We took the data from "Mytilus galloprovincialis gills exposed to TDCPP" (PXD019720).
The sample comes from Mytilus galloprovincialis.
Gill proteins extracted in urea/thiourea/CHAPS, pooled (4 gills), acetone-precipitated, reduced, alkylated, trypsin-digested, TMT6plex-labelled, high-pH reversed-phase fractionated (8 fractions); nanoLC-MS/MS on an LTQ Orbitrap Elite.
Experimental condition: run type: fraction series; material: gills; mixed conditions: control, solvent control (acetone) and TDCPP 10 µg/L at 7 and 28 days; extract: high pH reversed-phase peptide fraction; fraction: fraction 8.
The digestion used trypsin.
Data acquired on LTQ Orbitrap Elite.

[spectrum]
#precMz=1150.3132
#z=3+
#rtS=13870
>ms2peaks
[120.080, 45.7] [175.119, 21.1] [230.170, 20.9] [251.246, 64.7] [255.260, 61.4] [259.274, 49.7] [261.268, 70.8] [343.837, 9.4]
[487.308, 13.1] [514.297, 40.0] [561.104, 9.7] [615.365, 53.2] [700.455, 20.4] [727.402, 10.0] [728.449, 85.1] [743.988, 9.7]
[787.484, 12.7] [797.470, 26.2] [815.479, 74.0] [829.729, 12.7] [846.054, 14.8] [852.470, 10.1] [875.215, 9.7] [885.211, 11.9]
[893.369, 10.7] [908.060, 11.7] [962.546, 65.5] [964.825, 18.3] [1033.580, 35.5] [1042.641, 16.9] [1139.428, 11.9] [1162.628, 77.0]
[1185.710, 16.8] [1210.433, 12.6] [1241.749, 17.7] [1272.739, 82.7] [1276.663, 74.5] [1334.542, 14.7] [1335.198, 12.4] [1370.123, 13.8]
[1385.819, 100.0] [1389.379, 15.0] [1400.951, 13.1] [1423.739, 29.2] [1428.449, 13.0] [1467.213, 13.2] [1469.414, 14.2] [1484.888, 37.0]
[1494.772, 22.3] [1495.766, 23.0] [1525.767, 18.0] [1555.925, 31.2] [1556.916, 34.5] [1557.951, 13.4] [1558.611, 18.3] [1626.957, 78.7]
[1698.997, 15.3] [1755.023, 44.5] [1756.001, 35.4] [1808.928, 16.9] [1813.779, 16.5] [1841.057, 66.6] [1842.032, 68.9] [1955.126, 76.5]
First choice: (ac)-SK(tmt)QLSFAENFALSGAAAVISK(tmt)TAAAPIER [confident]
Backbone bonds with an ion: 21 of 28; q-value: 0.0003; Protein match: ADP/ATP translocase (MGAL_10B012675, A0A8B6GV47); Position in protein: 2-30; Order not fixed by the main ion series: S1-K2, G14-A15, K21-T22, P26-E28
Peak identities: 175.12 = y1 | 514.30 = y4 | 727.40 = y7 | 1185.71 = y9 | 1272.74 = y10 | 1385.82 = y11 | 1484.89 = y12 | 1555.93 = y13 | 1626.96 = y14 | 1755.02 = y16 | 1842.03 = y17 | 1955.13 = y18 | 487.31 = b2 | 615.37 = b3 | 728.45 = b4 | 815.48 = b5 | 962.55 = b6 | 1033.58 = b7 | 1162.63 = b8 | 1276.66 = b9 | 1423.74 = b10 | 1494.77 = b11 | 797.47 = b5-H2O | 700.46 = a4 | 787.48 = a5 | 120.08 = imm(F) | 230.17 = intact tag | 1495.77 = b11 iso1 | 1556.92 = y13 iso1